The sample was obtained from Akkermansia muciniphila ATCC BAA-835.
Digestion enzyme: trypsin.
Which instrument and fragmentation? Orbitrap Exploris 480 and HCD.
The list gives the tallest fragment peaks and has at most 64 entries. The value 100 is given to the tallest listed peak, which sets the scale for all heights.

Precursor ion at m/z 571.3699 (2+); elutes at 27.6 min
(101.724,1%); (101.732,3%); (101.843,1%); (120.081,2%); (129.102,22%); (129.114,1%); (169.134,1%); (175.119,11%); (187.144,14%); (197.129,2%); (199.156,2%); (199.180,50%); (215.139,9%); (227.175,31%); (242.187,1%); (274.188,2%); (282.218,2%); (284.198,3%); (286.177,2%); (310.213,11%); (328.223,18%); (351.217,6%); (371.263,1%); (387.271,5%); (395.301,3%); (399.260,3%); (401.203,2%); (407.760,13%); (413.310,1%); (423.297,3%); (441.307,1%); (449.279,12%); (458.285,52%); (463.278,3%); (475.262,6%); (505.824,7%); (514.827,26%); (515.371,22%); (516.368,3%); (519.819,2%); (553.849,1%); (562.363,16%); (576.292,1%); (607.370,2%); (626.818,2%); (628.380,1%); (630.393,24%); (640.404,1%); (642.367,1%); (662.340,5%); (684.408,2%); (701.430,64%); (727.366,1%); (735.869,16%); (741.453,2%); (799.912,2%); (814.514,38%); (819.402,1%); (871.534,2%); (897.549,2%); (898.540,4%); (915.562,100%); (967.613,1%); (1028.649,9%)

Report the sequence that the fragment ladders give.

The precursor ion at m/z 571.3699 carries charge 2+, so its neutral mass is 1140.725 Da.

y-ion series, C-terminus onward, starting at 19.018 (water plus a proton):
y1 175.119: +156.101 = R
y2 274.188: +99.069 = V
y3 387.271: +113.083 = L/I
y4 515.371: +128.100 = K
y5 630.393: +115.022 = D
y6 701.430: +71.037 = A
y7 814.514: +113.084 = L/I
y8 915.562: +101.048 = T
y9 1028.649: +113.087 = L/I
Step from the final y ion to the whole peptide (MH+): 113.08 = L/I

Take a proton (1.007) as the start and read the b series from the N-terminus:
b2 227.175: +226.168 = maybe L/I + L/I
b3 328.223: +101.048 = T
b4 441.307: +113.084 = L/I
b? 967.613: +526.306 = a gap, left open
Step from the final b ion to the whole peptide (MH+ - H2O): 156.11 = R

The matched peptide is LLTLADKLVR, calculated mass 1140.723 Da. The masses do not tell L from I, so that choice is not read from the ladders.

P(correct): 99%
Ions assigned: y8 at 915.562; y6 at 701.430; y8^2 at 458.285; a2 at 199.180; y7 at 814.514; b2 at 227.175; y9^2 at 514.827; y5 at 630.393; y4 at 515.371; b3 at 328.223; precursor-H2O^2 at 562.363; int(LT-CO) at 187.144; y7^2 at 407.760; y8-H2O^2 at 449.279; b3-H2O at 310.213; y1 at 175.119; int(LT) at 215.139; y9 at 1028.649; y9-H2O^2 at 505.824; y6^2 at 351.217; y3 at 387.271; y8-NH3 at 898.540; int(LTLA) at 399.260; b4-H2O at 423.297; int(LT-H2O) at 197.129; y6-NH3 at 684.408; y2 at 274.188; y8-H2O at 897.549; int(TLA) at 286.177; int(TLAD) at 401.203; b9 at 967.613; a4 at 413.310; int(KL) at 242.187; immonium R at 129.114; b4 at 441.307